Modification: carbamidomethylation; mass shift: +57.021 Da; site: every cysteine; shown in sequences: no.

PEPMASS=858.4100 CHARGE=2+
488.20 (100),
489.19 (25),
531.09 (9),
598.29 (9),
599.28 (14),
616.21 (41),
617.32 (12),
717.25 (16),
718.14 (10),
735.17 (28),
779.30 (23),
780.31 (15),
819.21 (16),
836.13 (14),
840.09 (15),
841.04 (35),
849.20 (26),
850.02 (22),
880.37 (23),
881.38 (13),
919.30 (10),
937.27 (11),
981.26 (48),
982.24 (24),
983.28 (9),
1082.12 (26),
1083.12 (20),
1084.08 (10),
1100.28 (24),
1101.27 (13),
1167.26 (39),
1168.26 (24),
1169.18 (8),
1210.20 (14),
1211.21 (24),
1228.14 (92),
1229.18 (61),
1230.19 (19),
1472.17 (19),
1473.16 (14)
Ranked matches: {"NSFSLWTTYQPM(+15.99)PK": 0.99}
Theoretical neutral mass: 1714.8025 Da
Mass error: +1.7 ppm
Explained intensity: 72%
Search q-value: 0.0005
Precursor neutral mass: 1714.805 Da
Marked peaks:
ion	m/z
y4	488.20
y4 13C	489.19
b5-18	531.09
y5	616.21
y5 13C	617.32
b6-18	717.25
b6	735.17
y6	779.30
y6 13C	780.31
b7-17	819.21
b7	836.13
prec-18(2+)	849.20
y7	880.37
y7 13C	881.38
b8-18	919.30
b8	937.27
y8	981.26
y8 13C	982.24
b9	1100.28
b9 13C	1101.27
y9	1167.26
y9 13C	1168.26
b10	1228.14
b10 13C	1229.18

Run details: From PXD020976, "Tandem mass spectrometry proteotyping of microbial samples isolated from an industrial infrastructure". The protease used was trypsin. Data acquired on LTQ Orbitrap. Expect fragment mass errors of up to 0.5 m/z.